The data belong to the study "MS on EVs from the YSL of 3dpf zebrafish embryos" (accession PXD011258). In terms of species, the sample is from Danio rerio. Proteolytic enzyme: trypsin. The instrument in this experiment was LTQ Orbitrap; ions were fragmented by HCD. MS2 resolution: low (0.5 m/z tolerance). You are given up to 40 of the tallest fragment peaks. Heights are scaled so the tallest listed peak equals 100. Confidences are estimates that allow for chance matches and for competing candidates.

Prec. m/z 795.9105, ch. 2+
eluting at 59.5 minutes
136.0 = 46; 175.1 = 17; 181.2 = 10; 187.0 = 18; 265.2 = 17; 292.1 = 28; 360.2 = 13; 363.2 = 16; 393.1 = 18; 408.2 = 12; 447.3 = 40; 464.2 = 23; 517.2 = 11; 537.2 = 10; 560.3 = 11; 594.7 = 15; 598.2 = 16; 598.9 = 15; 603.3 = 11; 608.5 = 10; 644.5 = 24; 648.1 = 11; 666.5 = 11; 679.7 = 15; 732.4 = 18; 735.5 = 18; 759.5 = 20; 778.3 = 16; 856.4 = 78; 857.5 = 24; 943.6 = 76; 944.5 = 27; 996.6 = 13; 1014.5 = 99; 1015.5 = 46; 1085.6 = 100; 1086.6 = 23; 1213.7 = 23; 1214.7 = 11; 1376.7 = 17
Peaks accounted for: 136.0: immonium Y, 175.1: y1, 187.0: a2, 360.2: b3-18, 560.3: b5-17, 644.5: y6, 735.5: b7, 759.5: y7, 856.4: y8, 857.5: y8 isotope, 943.6: y9, 944.5: y9 isotope, 996.6: y10-18, 1014.5: y10, 1015.5: y10 isotope, 1085.6: y11, 1086.6: y11 isotope, 1213.7: y12, 1214.7: y12 isotope, 1376.7: y13
Assignment: ITYQAASPDEGALVR
Est. probability: 99%
PTMs: none
Calculated monoisotopic mass: 1589.8049 Da
Bond coverage: 9 of 14
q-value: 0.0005
Source protein: Phospholipid-transporting ATPase IA isoform X1 (atp8a1, A0AC58H8J7)
Location: 484-498
Measured neutral mass: 1589.806 Da
Residues whose order the peaks leave open: I1-T2, E10-V14